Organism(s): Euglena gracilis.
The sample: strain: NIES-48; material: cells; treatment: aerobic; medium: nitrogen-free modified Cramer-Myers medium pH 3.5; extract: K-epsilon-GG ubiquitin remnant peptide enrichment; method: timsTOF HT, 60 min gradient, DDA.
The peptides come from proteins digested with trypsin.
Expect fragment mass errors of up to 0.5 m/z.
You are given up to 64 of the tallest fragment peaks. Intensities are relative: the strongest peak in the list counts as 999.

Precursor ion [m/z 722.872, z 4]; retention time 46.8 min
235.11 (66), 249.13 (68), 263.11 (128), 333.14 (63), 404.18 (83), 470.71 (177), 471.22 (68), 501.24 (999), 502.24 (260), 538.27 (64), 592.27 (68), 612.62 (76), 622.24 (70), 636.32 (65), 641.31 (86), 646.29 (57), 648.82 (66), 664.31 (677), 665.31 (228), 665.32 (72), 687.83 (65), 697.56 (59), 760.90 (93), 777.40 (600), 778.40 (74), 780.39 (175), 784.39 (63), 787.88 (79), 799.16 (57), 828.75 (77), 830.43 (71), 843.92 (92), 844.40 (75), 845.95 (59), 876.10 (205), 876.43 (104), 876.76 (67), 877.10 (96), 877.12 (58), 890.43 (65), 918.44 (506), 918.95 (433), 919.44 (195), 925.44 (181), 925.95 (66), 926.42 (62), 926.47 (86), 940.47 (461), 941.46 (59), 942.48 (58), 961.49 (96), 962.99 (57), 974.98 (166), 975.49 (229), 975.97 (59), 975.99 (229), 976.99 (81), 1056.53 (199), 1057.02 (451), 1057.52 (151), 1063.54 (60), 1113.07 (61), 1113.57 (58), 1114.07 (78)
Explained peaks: 333.14 y3; 404.18 y4; 501.24 y5; 664.31 y6; 777.40 y7; 940.47 y8; 470.71 y8++; 975.99 y17++; 876.10 y24+++; 263.11 b2; 780.39 b14++; 918.44 b17++; 975.49 b18++; 1057.02 b19++; 1113.07 b20++; 646.29 y6-H2O; 235.11 a2; 502.24 y5 isotope; 665.31 y6 isotope; 778.40 y7 isotope; 941.46 y8 isotope
Candidate: YVGSMVSDVHRTILYGGIYLYPADAK (fairly high, 90%)
Modifications: none
Molecular formula: C133H202N32O38S
Matched intensity: 59%